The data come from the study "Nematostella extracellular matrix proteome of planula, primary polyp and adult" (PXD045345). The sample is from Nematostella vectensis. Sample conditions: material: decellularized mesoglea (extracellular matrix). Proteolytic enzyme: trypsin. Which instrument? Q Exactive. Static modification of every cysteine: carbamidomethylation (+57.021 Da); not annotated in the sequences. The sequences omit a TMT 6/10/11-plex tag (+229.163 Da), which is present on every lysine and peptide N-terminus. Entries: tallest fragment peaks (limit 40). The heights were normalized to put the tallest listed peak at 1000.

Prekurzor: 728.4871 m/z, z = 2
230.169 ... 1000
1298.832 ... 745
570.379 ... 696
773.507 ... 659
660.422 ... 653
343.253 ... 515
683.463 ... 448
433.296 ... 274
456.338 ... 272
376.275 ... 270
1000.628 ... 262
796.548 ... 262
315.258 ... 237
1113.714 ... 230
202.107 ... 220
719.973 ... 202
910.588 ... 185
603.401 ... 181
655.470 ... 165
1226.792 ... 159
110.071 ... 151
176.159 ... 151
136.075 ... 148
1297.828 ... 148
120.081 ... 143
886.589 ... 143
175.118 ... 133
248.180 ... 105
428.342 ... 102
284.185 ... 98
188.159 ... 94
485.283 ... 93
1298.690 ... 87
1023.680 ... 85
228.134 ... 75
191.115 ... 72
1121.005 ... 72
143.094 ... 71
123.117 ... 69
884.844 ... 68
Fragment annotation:
y1	376.275
y2	433.296
y4	603.401
y5	660.422
y6	773.507
y7	886.589
y8	1000.628
y9	1113.714
b1	343.253
b2	456.338
b3	570.379
b4	683.463
b5	796.548
b7	910.588
b8	1023.680
a1	315.258
a2	428.342
a4	655.470
parent-NH3++	719.973
int. LN	228.134
tag ion	230.169
Assignment: LLNIIGGLGK
Confidence in the match: confident, 99%
Mods: only the fixed ones | Calculated mass: 1454.9590 Da | Intensity explained: 71% | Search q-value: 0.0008 | Measured neutral mass: 1454.960 Da | Stretches of unproven order: none